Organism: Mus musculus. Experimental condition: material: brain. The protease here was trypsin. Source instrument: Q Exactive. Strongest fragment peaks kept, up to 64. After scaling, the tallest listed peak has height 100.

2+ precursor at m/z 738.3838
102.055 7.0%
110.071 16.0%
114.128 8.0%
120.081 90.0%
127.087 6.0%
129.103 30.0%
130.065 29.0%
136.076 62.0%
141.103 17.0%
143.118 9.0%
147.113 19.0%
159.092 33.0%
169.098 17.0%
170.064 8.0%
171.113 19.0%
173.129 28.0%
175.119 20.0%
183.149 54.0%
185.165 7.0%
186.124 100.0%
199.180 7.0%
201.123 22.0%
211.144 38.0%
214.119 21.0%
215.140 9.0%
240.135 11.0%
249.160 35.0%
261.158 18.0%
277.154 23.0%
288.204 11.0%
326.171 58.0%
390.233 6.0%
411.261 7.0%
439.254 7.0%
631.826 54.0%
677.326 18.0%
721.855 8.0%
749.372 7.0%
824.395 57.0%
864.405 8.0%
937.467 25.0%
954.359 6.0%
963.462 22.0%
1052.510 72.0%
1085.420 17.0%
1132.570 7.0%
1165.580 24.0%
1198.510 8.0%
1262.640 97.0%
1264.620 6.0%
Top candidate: NVPLDIFMEEIR (confident)
Molecular formula: C66H106N16O20S
Theoretical neutral mass: 1474.7490 Da
Precursor error: +2.7 ppm
Intensity explained: 60%
Backbone bonds with an ion: 8 of 11
Observed mass: 1474.753 Da
Residues whose order the peaks leave open: N1-V2, M8-E10
Labelled peaks:
102.055 7.0% <immonium E>
110.071 16.0% <none>
114.128 8.0% <none>
120.081 90.0% <immonium F>
127.087 6.0% <none>
129.103 30.0% <none>
130.065 29.0% <none>
136.076 62.0% <none>
141.103 17.0% <none>
143.118 9.0% <none>
147.113 19.0% <none>
159.092 33.0% <none>
169.098 17.0% <none>
170.064 8.0% <none>
171.113 19.0% <none>
173.129 28.0% <none>
175.119 20.0% <y1>
183.149 54.0% <int PL-28>
185.165 7.0% <none>
186.124 100.0% <a2>
199.180 7.0% <none>
201.123 22.0% <none>
211.144 38.0% <int PL>
214.119 21.0% <b2>
215.140 9.0% <none>
240.135 11.0% <none>
249.160 35.0% <none>
261.158 18.0% <int IF>
277.154 23.0% <none>
288.204 11.0% <y2>
326.171 58.0% <int PLD>
390.233 6.0% <none>
411.261 7.0% <none>
439.254 7.0% <int PLDI>
631.826 54.0% <y10^2>
677.326 18.0% <y5>
721.855 8.0% <none>
749.372 7.0% <none>
824.395 57.0% <y6>
864.405 8.0% <none>
937.467 25.0% <y7>
954.359 6.0% <none>
963.462 22.0% <none>
1052.510 72.0% <y8>
1085.420 17.0% <none>
1132.570 7.0% <none>
1165.580 24.0% <y9>
1198.510 8.0% <none>
1262.640 97.0% <y10>
1264.620 6.0% <none>